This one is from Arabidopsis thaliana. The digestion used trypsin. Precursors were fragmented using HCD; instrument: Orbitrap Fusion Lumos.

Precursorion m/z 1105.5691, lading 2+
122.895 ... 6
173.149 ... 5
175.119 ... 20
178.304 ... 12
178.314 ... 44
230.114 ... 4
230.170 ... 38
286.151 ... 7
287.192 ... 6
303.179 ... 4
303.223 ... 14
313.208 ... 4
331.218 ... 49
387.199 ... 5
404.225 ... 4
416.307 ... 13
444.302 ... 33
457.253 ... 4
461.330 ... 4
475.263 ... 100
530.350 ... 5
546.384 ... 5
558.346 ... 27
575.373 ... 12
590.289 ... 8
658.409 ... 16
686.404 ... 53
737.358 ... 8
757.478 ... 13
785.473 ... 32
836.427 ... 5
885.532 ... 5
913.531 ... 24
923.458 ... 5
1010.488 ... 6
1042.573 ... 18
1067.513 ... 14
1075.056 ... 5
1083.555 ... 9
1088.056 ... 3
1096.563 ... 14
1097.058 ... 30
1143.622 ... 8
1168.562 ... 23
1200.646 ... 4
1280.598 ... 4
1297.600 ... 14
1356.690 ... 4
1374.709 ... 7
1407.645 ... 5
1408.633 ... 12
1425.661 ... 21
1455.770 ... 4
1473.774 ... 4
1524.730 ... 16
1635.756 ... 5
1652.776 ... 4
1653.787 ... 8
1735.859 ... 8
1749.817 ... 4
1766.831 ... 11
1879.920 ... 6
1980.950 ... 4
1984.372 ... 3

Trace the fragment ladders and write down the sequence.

The precursor ion at m/z 1105.5691 carries charge 2+, so its neutral mass is 2209.124 Da.

The y-ion series, read from the C-terminus, with a start of 19.018 (water plus a proton):
y1 175.119: +156.101 = R
y2 303.179: +128.060 = Q
y3 404.225: +101.046 = T
y4 475.263: +71.038 = A
y5 590.289: +115.026 = D
y6 737.358: +147.069 = F
y7 836.427: +99.069 = V
y8 923.458: +87.031 = S
y9 1010.488: +87.030 = S
y10 1067.513: +57.025 = G
y11 1168.562: +101.049 = T
y12 1297.600: +129.038 = E
y13 1425.661: +128.061 = Q
y14 1524.730: +99.069 = V
y15 1652.776: +128.046 = Q
y16 1766.831: +114.055 = N
y17 1879.920: +113.089 = L/I
Delta (MH+ - last y): 330.21 = T with the terminal +229.16

The b-ion series, read from the N-terminus, with a start of 1.007 (one proton):
b1 331.218: +330.211 = T with the terminal +229.16
b2 444.302: +113.084 = L/I
b3 558.346: +114.044 = N
b4 686.404: +128.058 = Q
b5 785.473: +99.069 = V
b6 913.531: +128.058 = Q
b7 1042.573: +129.042 = E
b8 1143.622: +101.049 = T
b9 1200.646: +57.024 = G
b11 1374.709: +174.063 = possibly S + S
b12 1473.774: +99.065 = V
b14 1735.859: +262.085 = a gap, perhaps D + F, or M + M

The sequence assigned to this spectrum is (tmt)-TINQVQETGSSVFDATQR, and its computed mass is 2209.118 Da. These steps cannot tell L from I.

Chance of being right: 99%
Annotated peaks:
175.119,y1
230.114,internal TQ
230.170,whole tag
286.151,y2-NH3
303.179,y2
303.223,a1
331.218,b1
387.199,y3-NH3
404.225,y3
416.307,a2
444.302,b2
457.253,y4-H2O
475.263,y4
530.350,a3
558.346,b3
590.289,y5
658.409,a4
686.404,b4
737.358,y6
757.478,a5
785.473,b5
836.427,y7
885.532,a6
913.531,b6
923.458,y8
1010.488,y9
1042.573,b7
1067.513,y10
1096.563,parent-H2O^2
1097.058,parent-NH3^2
1143.622,b8
1168.562,y11
1200.646,b9
1297.600,y12
1356.690,b11-H2O
1374.709,b11
1407.645,y13-H2O
1408.633,y13-NH3
1425.661,y13
1455.770,b12-H2O
1473.774,b12
1524.730,y14
1635.756,y15-NH3
1652.776,y15
1653.787,y15+i
1735.859,b14
1749.817,y16-NH3
1766.831,y16
1879.920,y17